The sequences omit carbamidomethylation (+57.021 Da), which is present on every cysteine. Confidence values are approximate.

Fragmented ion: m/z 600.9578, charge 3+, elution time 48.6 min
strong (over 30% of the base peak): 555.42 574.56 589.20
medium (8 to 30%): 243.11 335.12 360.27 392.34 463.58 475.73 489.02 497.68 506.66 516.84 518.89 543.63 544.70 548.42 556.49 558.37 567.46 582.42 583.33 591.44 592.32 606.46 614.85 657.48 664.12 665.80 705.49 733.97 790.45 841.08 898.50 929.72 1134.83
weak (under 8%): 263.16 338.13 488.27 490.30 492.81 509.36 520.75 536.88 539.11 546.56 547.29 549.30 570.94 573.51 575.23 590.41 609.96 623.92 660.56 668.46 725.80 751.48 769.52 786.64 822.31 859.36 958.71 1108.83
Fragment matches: y4 (392.34), y5 (555.42), y6 (668.46), y7 (769.52), y8 (898.50), y9 2+ (506.66), b6 (790.45), b8 2+ (516.84), b9 2+ (567.46), b10 2+ (623.92), b11 2+ (705.49), b12 2+ (733.97), y7-H2O (751.48), b5-H2O (657.48), b9-H2O 2+ (558.37), b10-H2O 2+ (614.85), y5 13C (556.49)
Best candidate: RSNWMDLETIYGSTK
Probability: 99%
PTMs: none; Formula: C78H121N21O26S; Calculated mass: 1799.8512 Da; Precursor mass error: +0.2 ppm; Explained intensity: 33%; Backbone bonds with an ion: 7 of 14; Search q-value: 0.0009; Protein: linoleate 8R-lipoxygenase (ACA1_097600, L8GJT1); Organism: Acanthamoeba castellanii; Residues the ladder does not order: R1-D6, S13-K15

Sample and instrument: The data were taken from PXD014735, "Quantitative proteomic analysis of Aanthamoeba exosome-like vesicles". This sample is of Acanthamoeba castellanii origin. The sample: strain: ATCC 30010; material: extracellular vesicles from culture supernatant; medium: PYG medium (proteose peptone yeast extract glucose); extract: exosome-like vesicle protein, trypsin digest, desalted. The peptides come from proteins digested with trypsin. Acquisition details: instrument LTQ Orbitrap, fragmentation CID. Fragment m/z values are accurate only to about 0.5.